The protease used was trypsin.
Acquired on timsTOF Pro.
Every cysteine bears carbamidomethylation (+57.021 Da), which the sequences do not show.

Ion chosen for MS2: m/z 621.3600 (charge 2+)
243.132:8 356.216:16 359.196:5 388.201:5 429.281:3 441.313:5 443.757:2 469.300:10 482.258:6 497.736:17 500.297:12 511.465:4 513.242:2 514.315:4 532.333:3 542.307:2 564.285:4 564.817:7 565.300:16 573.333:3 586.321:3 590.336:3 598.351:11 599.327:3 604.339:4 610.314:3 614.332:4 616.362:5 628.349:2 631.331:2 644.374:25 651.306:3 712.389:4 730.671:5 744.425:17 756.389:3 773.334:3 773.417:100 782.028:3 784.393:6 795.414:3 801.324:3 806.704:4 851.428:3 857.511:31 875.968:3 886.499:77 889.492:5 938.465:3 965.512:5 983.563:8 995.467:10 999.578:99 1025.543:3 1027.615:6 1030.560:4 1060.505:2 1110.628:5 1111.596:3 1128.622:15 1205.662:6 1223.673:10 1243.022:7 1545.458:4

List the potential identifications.
LELIENEILR, 99%

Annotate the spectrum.
y_5 at 644.374; y_6 at 773.417; y_7 at 886.499; y_7^2 at 443.757; y_8 at 999.578; y_8^2 at 500.297; y_9 at 1128.622; y_9^2 at 564.817; b_2 at 243.132; b_3 at 356.216; b_4 at 469.300; b_5 at 598.351; b_6 at 712.389; y_6-17 at 756.389; y_9-18 at 1110.628; y_9-17 at 1111.596

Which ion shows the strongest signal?
Peak m/z 773.417 -> y_6: the last 6 residues (ENEILR), charge 1+.

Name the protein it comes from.
2-oxoadipate dioxygenase/decarboxylase (ydcJ, P76097), residues 133 to 142.

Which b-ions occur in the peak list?
b2, b3, b4, b5 and b6.